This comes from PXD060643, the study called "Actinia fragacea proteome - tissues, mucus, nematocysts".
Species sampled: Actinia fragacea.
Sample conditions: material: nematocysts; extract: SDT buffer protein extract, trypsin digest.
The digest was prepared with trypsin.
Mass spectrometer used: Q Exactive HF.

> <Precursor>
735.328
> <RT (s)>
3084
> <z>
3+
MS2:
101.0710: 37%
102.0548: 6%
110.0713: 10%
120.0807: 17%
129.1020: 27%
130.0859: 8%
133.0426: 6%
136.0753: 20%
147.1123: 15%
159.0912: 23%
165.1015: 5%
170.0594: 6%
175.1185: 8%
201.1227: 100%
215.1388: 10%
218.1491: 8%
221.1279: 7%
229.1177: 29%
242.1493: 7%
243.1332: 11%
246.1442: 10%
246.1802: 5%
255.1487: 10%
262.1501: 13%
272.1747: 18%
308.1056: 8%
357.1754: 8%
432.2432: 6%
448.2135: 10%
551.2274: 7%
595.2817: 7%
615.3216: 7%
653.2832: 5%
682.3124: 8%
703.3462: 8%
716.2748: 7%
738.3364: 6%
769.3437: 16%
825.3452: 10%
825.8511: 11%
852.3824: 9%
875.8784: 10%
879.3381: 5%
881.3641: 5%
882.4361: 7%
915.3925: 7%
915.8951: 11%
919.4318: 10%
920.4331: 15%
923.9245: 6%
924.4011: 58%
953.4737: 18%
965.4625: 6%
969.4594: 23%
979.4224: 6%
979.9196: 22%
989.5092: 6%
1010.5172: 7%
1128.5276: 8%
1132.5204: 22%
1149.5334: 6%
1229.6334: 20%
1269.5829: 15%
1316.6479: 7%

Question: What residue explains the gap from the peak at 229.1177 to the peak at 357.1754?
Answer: Difference 128.0577, in line with glutamine (Q) (residue mass 128.0586).

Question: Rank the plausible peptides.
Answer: {"DIQPTC(+57.02)GYHYSLSSFGESR": "very strong, 99%"}

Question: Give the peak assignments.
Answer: Q immonium at 101.0710, E immonium at 102.0548, H immonium at 110.0713, F immonium at 120.0807, C(cam) immonium at 133.0426, Y immonium at 136.0753, y1 at 175.1185, a2 at 201.1227, b2 at 229.1177, internal IQ at 242.1493, y2 at 262.1501, b3 at 357.1754, y4 at 448.2135, y5 at 595.2817, y6 at 682.3124, internal PTC(+57.02)GYH at 716.2748, y7 at 769.3437, y14++ at 825.3452, y14++ 13C at 825.8511, y15++ at 875.8784, y8 at 882.4361, y16-H2O++ at 915.3925, y16-NH3++ at 915.8951, y16++ at 924.4011, y9 at 969.4594, y17-H2O++ at 979.4224, y17-NH3++ at 979.9196, y10 at 1132.5204, y11 at 1269.5829

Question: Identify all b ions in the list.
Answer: b2 and b3.